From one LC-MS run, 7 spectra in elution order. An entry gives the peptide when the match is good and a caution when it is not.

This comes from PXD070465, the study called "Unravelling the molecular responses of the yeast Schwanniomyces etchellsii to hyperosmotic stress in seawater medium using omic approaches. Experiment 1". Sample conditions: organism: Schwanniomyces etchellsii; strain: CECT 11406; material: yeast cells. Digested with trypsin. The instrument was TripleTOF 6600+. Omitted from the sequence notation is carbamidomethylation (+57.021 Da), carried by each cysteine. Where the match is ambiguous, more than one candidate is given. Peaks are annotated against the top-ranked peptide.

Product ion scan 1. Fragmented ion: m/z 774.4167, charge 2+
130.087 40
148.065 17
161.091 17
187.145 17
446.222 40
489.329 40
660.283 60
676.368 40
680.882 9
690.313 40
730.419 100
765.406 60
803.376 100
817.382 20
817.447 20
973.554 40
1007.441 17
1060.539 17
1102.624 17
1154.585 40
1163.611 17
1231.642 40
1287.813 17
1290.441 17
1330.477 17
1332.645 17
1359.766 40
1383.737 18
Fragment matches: y9 (973.55) | y10 +E (1102.62) | y11 +E (1231.64) | y12 +K (1359.77) | b4 (446.22) | b7 +ELD (803.38) | y1-NH3 (130.09) | b10-H2O (1154.59) | b13-H2O (1383.74) | a2 (161.09) | prec-H2O++ (765.41)
Top hit: STKEELDQKIAASK
Certainty: 90%
Neutral mass: 1546.819 Da

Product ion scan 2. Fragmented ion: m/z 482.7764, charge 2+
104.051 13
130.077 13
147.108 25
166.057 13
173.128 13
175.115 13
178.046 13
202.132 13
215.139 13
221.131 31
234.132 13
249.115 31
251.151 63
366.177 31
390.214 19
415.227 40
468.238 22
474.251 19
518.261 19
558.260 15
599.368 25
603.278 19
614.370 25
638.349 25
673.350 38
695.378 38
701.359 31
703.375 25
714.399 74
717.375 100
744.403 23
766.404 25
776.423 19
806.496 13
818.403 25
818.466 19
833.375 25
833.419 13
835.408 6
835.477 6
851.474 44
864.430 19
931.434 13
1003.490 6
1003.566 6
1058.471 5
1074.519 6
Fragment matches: y5 (599.37) | y6 +D (714.40) | y7 +H (851.47) | b2 +IH (251.15) | b3 +D (366.18)
Top hit: IHDPELLK
Certainty: 85%
Next best: another sequence or form [15%]
Neutral mass: 963.538 Da

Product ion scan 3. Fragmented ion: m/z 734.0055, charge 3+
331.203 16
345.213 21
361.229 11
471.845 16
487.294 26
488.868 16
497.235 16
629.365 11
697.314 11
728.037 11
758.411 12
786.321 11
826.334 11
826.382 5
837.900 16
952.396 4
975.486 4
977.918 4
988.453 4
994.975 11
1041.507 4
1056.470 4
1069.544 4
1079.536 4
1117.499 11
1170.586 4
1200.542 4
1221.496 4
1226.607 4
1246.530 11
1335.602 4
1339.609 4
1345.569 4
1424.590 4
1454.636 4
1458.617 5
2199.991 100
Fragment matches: y4 (487.29) | y6 +AA (629.37) | y7 +E (758.41) | y9 +DD (988.45) | y10 +E (1117.50) | y11 +E (1246.53) | b5 (497.24) | b7 +AE (697.31) | b8 +E (826.33) | b14++ (786.32) | b18++ (977.92) | b13-H2O (1424.59)
Top hit: (pyro)-QAAKDAEEKEEDDEAAQIAR
Certainty: 90%
Neutral mass: 2198.995 Da

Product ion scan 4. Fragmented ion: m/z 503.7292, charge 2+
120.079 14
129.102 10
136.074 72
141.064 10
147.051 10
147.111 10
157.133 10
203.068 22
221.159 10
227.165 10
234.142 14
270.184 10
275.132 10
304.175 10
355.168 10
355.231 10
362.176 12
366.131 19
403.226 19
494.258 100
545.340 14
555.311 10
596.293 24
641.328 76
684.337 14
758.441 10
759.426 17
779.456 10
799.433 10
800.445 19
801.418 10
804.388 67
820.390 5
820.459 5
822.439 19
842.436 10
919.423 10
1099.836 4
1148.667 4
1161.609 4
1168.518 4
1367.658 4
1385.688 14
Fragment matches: y1 +K (147.11) | y2 +S (234.14) | y4 +PY (494.26) | y5 +F (641.33) | y6 +Y (804.39) | y7 +D (919.42) | b2 +SD (203.07) | b3 +Y (366.13) | y1-H2O (129.10) | F immonium (120.08) | Y immonium (136.07)
Top hit: SDYFPYSK
Certainty: 99%
Neutral mass: 1005.444 Da

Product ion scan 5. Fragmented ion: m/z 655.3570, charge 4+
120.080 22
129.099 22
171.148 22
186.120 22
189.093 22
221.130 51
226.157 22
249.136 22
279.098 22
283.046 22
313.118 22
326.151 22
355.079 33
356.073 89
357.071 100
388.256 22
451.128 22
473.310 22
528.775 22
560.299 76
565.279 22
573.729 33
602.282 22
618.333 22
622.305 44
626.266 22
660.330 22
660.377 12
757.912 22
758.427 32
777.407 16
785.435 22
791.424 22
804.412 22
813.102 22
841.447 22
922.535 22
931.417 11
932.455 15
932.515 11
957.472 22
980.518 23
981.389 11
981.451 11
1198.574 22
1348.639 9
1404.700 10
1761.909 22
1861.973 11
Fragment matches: y4 (388.26) | y6 +GD (560.30) | y8 +VV (758.43) | b14++ (804.41) | b16 +PG (1761.91) | b18++ +VV (980.52) | y4-NH3++ (186.12) | a2 (221.13) | F immonium (120.08)
Top hit: TFVVPLRDSNHNLNPGVVVGDIGAK
Certainty: 90%
Neutral mass: 2617.399 Da

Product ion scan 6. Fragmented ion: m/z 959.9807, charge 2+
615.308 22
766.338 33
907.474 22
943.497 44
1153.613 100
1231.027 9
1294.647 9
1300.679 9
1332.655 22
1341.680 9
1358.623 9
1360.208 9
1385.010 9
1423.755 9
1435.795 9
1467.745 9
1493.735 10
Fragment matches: y9 (943.50) | y11 +PI (1153.61) | y12 +F (1300.68) | b7 (766.34)
Top hit: FGLGDEFPIPGSPEVTTR
Certainty: 60%
Next best: another sequence or form [40%]
Neutral mass: 1917.947 Da

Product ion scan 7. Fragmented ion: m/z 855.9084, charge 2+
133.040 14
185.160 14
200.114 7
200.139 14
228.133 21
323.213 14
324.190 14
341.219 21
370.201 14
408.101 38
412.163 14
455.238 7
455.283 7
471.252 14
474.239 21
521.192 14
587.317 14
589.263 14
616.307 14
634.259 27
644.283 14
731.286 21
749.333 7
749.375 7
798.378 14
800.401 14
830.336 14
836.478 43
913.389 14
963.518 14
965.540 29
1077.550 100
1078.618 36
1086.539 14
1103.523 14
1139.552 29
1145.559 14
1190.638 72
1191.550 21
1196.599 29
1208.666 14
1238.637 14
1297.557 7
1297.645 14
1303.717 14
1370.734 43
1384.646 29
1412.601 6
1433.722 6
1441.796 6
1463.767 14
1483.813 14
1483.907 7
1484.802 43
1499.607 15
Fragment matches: y9 (1077.55) | y10 +I (1190.64) | y11 +L (1303.72) | y12 +C (1463.77) | b3 +CSC (408.10) | b4 +L (521.19) | b5 +I (634.26) | b10 (1191.55) | y10-NH3++ (587.32) | b6-H2O (731.29) | internal SCLI (474.24)
Top hit: CSCLIDVETLEIMK
Certainty: 90%
Neutral mass: 1709.802 Da